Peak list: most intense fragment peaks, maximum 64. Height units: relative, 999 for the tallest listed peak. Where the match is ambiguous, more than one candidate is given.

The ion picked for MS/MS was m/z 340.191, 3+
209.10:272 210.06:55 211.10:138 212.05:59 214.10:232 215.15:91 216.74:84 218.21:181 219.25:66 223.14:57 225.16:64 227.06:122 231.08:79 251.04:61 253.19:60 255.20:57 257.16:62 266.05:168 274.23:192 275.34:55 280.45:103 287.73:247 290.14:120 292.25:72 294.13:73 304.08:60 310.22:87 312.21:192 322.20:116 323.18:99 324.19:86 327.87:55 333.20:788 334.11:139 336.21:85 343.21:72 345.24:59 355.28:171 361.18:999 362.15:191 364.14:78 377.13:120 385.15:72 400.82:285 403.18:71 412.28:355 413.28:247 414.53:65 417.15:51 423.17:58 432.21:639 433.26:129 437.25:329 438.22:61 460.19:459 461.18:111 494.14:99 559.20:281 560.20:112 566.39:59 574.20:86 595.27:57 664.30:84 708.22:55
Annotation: 218.21 (y2+ +AK); 355.28 (y3+ +H); 412.28 (y4+ +G); 559.20 (y5+ +F); 280.45 (y5++); 403.18 (y7++ +FV); 432.21 (y8++ +G); 214.10 (b2+ +RG); 361.18 (b3+ +F); 460.19 (b4+ +V); 664.30 (b6+ +FG); 343.21 (b3-H2O+); 362.15 (b3+ isotope); 461.18 (b4+ isotope); 560.20 (y5+ isotope)
Best match: RGFVFGHAK
Posterior probability: 0.99
Bond coverage: 7 of 8
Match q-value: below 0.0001
Protein: Uncharacterized protein YcsD (ycsD, P42961)
Residues: 103-111
Species: Bacillus subtilis
Measured neutral mass: 1017.551 Da
Order taken from the database: A8-K9

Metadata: In terms of species, the sample is from Bacillus subtilis subsp. subtilis NCIB 3610 = ATCC 6051 = DSM 10. The sample: strain: NCIB 3610; material: pellicle biofilm cells; time: 32 h. Cleaved with trypsin. Fragmentation | HCD. Fragment tolerance: 0.5 m/z.